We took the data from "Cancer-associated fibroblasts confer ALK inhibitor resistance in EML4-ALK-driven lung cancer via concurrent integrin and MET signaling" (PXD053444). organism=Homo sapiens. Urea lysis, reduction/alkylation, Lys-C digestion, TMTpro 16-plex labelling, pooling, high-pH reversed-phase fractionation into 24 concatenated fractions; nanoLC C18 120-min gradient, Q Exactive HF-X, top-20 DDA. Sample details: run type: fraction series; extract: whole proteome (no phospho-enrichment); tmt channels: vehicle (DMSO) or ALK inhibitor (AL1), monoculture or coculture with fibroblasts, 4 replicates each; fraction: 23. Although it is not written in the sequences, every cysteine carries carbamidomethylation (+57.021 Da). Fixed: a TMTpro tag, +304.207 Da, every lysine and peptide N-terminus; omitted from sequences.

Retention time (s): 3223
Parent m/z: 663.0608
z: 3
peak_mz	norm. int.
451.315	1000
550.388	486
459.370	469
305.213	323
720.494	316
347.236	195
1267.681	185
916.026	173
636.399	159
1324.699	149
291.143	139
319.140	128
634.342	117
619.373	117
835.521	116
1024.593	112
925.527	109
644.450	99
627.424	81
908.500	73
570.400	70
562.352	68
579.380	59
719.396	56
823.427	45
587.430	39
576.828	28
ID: RFSMVVQDGIVK
Certainty: very high, 99%
Could also be: none close
Mods: only the fixed ones; Formula: C77[13C]14H153N19[15N]4O23S; Precursor error: +1.2 ppm; Share of listed intensity explained: 63%; Bond coverage: 7 of 11; Measured neutral mass: 1986.161 Da; Residues the ladder does not order: R1-V5
Assignments: 451.315 y1+ | 550.388 y2+ | 305.213 tag ion | 720.494 y4+ | 1267.681 b8+ | 1324.699 b9+ | 634.342 b8++ | 835.521 y5+ | 1024.593 b6+ | 925.527 b5+ | 908.500 b5-NH3+ | 719.396 b10++ | 576.828 b7++